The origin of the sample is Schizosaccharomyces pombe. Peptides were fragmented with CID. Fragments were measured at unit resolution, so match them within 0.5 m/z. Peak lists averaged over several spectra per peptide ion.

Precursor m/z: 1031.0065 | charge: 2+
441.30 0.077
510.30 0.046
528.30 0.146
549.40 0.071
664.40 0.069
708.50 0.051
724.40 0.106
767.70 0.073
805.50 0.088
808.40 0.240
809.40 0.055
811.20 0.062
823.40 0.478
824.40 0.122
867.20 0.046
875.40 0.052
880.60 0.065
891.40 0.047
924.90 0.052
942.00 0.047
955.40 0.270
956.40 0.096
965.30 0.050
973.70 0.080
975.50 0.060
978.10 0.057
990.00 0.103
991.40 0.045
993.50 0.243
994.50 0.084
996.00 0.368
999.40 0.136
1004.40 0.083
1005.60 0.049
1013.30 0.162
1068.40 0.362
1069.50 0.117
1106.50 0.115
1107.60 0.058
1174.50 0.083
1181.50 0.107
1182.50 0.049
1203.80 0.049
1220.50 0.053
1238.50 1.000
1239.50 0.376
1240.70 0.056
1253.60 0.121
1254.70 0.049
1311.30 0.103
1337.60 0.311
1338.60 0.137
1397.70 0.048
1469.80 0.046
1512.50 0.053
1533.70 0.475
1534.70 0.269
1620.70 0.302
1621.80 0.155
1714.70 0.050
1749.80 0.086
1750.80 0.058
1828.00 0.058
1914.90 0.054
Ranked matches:
1) DPVESPVVGIIM(ox)GSDSDLSK - 99%
Mods: oxidation on M12
Formula: C87H145N21O34S
Theoretical neutral mass: 2059.9984 Da
Bonds covered: 16 of 19
Taxon: Schizosaccharomyces pombe
Order not fixed by the main ion series: P6-V7, G13-S14, S16-D17
Peak labels:
1238.50  y12
823.40  b8
1533.70  y15
1239.50  y12 iso1
1068.40  y10
1337.60  y13
1620.70  y16
955.40  y9
1534.70  y15 iso1
993.50  b10
808.40  y8
1621.80  y16 iso1
528.30  b5
1338.60  y13 iso1
824.40  b8 iso1
1253.60  b12
1069.50  y10 iso1
1106.50  b11
1181.50  y11
724.40  b7
956.40  y9 iso1
805.50  b8-H2O
1749.80  y17
994.50  b10 iso1
973.70  y19(2+)
441.30  b4
549.40  y5
664.40  y6
975.50  b10-H2O
1107.60  b11 iso1
1828.00  b18
1750.80  y17 iso1
809.40  y8 iso1
1914.90  b19
1220.50  y12-H2O
875.40  y17(2+)
924.90  y18(2+)
1714.70  b17
1182.50  y11 iso1
1254.70  b12 iso1
1397.70  b14
510.30  b5-H2O